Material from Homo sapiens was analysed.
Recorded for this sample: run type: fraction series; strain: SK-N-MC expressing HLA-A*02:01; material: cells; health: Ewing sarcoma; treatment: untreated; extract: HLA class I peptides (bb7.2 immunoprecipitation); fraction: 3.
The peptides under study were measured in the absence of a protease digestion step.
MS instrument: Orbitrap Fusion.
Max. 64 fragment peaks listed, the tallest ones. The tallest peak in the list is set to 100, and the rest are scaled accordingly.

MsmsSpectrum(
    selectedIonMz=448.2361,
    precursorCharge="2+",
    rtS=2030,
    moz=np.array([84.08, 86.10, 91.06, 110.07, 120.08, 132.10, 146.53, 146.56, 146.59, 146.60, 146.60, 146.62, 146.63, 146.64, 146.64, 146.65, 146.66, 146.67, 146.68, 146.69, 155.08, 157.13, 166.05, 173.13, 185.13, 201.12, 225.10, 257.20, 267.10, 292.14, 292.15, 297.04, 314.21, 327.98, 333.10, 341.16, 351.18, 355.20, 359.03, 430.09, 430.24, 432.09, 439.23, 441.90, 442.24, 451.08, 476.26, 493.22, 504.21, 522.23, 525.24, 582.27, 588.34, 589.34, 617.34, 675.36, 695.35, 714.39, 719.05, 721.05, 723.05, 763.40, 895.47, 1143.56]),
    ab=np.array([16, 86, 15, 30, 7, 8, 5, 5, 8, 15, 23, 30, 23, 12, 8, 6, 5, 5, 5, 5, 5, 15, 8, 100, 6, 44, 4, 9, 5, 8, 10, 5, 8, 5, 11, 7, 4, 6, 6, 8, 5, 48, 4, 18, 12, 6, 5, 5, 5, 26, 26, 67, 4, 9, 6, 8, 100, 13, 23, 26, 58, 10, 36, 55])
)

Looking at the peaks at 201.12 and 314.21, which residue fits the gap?
Observed 113.09, residue mass 113.08, matched to leucine or isoleucine (L/I).

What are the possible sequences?
SLLGPSHNA
Confidence: confident

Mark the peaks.
695.35 y7; 173.13 a2; 86.10 imm(L/I); 582.27 y6; 201.12 b2; 895.47 precursor; 110.07 imm(H); 525.24 y5; 314.21 b3; 341.16 y3; 355.20 int LGPS; 155.08 int GP; 439.23 precursor-H2O^2+; 225.10 int SH

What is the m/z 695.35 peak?
The peak at m/z 695.35 is y7: the last 7 residues (LGPSHNA), charge 1+.

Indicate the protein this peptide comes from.
Transcription factor 12 (TCF12, Q99081), residues 434 to 442.